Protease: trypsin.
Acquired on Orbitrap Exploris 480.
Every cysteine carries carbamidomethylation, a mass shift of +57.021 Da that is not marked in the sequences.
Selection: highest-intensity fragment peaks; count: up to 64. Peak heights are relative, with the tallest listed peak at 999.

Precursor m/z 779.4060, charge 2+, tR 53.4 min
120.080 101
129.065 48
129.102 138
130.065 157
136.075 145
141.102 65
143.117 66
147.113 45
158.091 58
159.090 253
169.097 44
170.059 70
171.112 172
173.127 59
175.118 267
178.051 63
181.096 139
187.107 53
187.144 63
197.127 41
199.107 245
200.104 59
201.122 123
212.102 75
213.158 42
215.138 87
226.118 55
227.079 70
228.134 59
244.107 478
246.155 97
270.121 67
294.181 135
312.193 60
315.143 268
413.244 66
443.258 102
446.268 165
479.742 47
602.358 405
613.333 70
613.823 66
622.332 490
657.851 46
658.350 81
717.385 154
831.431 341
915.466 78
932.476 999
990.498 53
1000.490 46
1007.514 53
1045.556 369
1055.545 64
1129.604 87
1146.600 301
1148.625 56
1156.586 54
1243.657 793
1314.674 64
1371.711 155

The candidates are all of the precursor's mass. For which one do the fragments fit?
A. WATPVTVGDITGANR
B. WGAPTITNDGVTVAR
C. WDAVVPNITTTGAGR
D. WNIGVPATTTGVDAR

Answer: B

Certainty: 99%
Fragment annotation: 129.065 is int. GA, 141.102 is int. AP-CO, 143.117 is int. VA-CO, 158.091 is y1-NH3, 159.090 is immonium W, 169.097 is int. AP, 171.112 is int. VA, 173.127 is int. VT-CO, 175.118 is y1, 181.096 is int. PT-H2O, 187.144 is int. TI-CO, 197.127 is int. TI-H2O, 199.107 is int. PT, 201.122 is int. VT, 215.138 is int. TI, 226.118 is int. GAP, 244.107 is b2, 246.155 is y2, 315.143 is b3, 446.268 is y4, 602.358 is y6, 613.333 is y12-H2O++, 613.823 is y12-NH3++, 622.332 is y12++, 657.851 is y13++, 717.385 is y7, 831.431 is y8, 932.476 is y9, 1045.556 is y10, 1146.600 is y11, 1243.657 is y12, 1371.711 is y14